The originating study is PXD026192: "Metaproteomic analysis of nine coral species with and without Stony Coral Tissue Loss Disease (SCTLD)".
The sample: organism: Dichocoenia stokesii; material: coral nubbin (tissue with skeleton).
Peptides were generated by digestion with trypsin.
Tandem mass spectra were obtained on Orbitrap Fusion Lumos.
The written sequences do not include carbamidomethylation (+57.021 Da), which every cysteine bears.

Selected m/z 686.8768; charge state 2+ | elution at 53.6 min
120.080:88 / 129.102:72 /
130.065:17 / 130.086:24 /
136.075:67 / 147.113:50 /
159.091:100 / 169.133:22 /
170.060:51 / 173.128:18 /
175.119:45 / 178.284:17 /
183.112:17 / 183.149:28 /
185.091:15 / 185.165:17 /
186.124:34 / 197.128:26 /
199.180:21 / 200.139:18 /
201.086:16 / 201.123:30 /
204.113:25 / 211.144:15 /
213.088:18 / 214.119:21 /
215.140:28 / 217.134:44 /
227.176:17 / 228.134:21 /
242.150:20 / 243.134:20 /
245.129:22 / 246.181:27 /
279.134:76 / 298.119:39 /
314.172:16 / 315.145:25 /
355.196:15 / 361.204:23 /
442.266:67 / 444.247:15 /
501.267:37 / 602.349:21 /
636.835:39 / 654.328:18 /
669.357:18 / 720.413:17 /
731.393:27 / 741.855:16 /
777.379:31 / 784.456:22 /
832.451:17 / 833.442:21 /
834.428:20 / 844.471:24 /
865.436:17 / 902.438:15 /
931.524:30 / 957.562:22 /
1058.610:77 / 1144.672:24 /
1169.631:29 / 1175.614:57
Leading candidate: WQTLIEAAVDVK, 0.99
Mods: none | Monoisotopic mass: 1371.7398 Da | Precursor error: -0.6 ppm | Precursor neutral mass: 1371.739 Da | Residues the ladder does not order: W1-Q2, A7-V9
Annotated peaks: 159.091: W immonium | 1058.610: y10 | 129.102: y1-H2O | 442.266: y4-H2O | 147.113: y1 | 298.119: b2-NH3 | 1169.631: y11-NH3 | 246.181: y2 | 731.393: y7 | 315.145: b2 | 130.086: y1-NH3 | 844.471: y8 | 361.204: y3 | 957.562: y9 | 602.349: y6 | 242.150: AAV internal | 314.172: IEA internal